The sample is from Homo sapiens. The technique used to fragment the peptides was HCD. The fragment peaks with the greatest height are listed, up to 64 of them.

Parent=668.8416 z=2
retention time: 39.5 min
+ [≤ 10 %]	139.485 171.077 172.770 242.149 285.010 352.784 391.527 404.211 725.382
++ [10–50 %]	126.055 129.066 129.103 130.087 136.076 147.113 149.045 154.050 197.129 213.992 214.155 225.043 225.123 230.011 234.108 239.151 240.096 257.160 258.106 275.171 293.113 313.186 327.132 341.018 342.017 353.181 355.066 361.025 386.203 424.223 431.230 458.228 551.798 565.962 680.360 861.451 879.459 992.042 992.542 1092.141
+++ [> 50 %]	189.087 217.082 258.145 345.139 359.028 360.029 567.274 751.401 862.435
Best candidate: SEQLQALYEQK, 0.99
Modified residues: none; Calculated monoisotopic mass: 1335.6670 Da; Explained intensity: 63%; Protein match: Thioredoxin domain-containing protein 11 (TXNDC11, Q6PKC3); Position in protein: 883-893; Order not shown by the fragments: S1-E2
Peaks accounted for: 129.103 is y1-H2O | 130.087 is y1-NH3 | 136.076 is imm. Y | 147.113 is y1 | 189.087 is a2 | 214.155 is internal-QL-CO | 217.082 is b2 | 242.149 is internal-QL | 257.160 is y2-H2O | 258.145 is y2-NH3 | 275.171 is y2 | 293.113 is internal-YE | 313.186 is internal-LQA | 327.132 is b3-H2O | 345.139 is b3 | 386.203 is y3-H2O | 404.211 is y3 | 431.230 is y7-H2O++ | 458.228 is b4 | 551.798 is y9-H2O++ | 567.274 is y4 | 680.360 is y5 | 751.401 is y6 | 861.451 is y7-H2O | 862.435 is y7-NH3 | 879.459 is y7 | 992.542 is y8